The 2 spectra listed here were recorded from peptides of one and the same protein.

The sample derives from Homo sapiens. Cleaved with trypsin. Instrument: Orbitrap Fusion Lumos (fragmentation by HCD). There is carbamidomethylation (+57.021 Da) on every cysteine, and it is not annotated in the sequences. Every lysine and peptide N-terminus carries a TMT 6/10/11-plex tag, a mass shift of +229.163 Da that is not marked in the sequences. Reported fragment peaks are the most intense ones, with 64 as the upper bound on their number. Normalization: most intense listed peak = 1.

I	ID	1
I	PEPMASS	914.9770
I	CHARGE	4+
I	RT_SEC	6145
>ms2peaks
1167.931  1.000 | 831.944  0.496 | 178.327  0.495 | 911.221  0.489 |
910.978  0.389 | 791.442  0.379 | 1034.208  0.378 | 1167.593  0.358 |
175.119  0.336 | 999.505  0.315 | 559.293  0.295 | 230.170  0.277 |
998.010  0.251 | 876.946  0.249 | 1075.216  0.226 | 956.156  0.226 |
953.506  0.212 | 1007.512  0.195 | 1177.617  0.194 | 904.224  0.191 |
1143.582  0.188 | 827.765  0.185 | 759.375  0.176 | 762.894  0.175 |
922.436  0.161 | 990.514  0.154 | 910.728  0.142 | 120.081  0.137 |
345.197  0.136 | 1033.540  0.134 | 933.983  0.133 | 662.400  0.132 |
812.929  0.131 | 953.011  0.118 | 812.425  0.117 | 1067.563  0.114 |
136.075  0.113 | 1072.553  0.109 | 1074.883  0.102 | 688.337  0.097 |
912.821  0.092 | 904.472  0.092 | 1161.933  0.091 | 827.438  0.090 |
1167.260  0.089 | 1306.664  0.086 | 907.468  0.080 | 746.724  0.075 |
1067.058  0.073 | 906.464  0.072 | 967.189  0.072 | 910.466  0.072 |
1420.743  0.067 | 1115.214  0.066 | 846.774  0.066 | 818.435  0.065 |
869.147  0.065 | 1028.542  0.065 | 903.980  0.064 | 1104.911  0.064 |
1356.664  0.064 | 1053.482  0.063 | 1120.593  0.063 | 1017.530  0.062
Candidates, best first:
* DVDEAYMNKVELESRLEGLTDEINFLR (almost certain, 99%)
Fragment matches: immonium F (120.081); immonium Y (136.075); y1+ (175.119); tag ion (230.170); b1+ (345.197); b3+ (559.293); y5+ (662.400); b4+ (688.337); b15+++ (746.724); b5+ (759.375); b9++ (762.894); y6+ (791.442); b10++ (812.425); b10++ M+1 (812.929); b17+++ (827.438); b17+++ M+1 (827.765); y14++ (831.944); b11++ (876.946); y7+ (906.464); y7+ M+1 (907.468); prec-H2O++++ (910.466); prec-NH3++++ (910.728); prec-NH3++++ M+1 (910.978); b6+ (922.436); y16++ (953.011); y16++ M+1 (953.506); b21+++ (956.156); y23+++ (990.514); b13++ (998.010); y8+ (1007.512); y17++ (1017.530); y24+++ (1033.540); b7+ (1053.482); y18++ (1067.058); y18++ M+1 (1067.563); b24+++ (1074.883); b24+++ M+1 (1075.216); y26+++ (1104.911); y9+ (1120.593); b16-NH3++ (1167.593); y10+ (1177.617); y11+ (1306.664)

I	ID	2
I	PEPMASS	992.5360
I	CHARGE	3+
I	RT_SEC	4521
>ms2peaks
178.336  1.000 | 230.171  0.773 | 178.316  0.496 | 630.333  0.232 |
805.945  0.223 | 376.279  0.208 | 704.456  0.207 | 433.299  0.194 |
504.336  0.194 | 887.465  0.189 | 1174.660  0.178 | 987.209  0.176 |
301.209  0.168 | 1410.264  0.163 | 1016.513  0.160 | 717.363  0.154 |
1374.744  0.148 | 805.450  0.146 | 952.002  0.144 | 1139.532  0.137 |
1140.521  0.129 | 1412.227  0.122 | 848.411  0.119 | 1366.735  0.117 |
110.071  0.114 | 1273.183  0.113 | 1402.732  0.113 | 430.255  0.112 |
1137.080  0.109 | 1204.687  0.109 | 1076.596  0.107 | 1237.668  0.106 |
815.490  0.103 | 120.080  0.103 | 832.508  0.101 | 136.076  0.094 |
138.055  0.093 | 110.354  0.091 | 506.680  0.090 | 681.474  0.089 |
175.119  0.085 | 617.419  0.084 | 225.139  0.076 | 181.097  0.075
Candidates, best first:
* AEAESMYQIKYEELQSLAGK (almost certain, 99%)
Fragment matches: immonium Y (136.076); tag ion (230.171); b1+ (301.209); y1+ (376.279); b2+ (430.255); y2+ (433.299); y3+ (504.336); y4+ (617.419); b4+ (630.333); y5+ (704.456); b5+ (717.363); b10++ (805.450); b10++ M+1 (805.945); y6-NH3+ (815.490); y6+ (832.508); b6+ (848.411); b8+ (1139.532); y10+ (1366.735)

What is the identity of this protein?
Keratin, type II cytoskeletal 8 (KRT8, P05787).

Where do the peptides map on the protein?
DVDEAYMNKVELESRLEGLTDEINFLR (199-225), AEAESMYQIKYEELQSLAGK (276-295).

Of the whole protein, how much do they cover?
The peptides include 47 of the 483 residues of the protein (10%).